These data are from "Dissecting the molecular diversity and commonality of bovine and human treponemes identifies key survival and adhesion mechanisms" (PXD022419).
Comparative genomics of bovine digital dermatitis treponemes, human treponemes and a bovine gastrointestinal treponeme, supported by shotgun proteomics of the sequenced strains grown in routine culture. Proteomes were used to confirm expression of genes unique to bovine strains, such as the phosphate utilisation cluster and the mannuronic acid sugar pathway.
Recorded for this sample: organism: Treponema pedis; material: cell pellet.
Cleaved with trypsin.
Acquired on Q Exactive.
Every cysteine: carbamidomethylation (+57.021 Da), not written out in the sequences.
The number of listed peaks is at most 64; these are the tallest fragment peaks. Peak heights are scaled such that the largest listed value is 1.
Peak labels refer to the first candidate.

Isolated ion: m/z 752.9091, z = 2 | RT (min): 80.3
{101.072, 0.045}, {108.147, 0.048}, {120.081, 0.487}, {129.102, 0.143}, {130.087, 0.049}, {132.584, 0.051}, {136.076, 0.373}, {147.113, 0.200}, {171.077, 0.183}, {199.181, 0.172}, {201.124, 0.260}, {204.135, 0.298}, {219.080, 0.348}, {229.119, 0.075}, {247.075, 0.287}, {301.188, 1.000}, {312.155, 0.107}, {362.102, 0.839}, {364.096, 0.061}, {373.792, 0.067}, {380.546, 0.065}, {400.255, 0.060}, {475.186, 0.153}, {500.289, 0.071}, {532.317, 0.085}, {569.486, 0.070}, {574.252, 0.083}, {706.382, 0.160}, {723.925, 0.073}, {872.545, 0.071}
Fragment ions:
y1 +K	147.11
y2 +G	204.14
y3 +P	301.19
y4 +V	400.26
b2 +DM	247.08
b3 +D	362.10
b4 +I	475.19
b5 +V	574.25
y1-18	129.10
y1-17	130.09
a2	219.08
int(LS)	201.12
int(DI)	229.12
immonium F	120.08
Proposed sequence: DMDIVFLSALVPGK [high]
PTMs: none | Theoretical neutral mass: 1503.8007 Da | Mass error: +2.0 ppm | Intensity explained: 72% | Bonds covered: 8 of 13 | Protein: proton-translocating NAD(P)(+) transhydrogenase (TPE_1738, S5ZNP3) | Location: 250-263 | Order taken from the database: D1-M2, F6-L10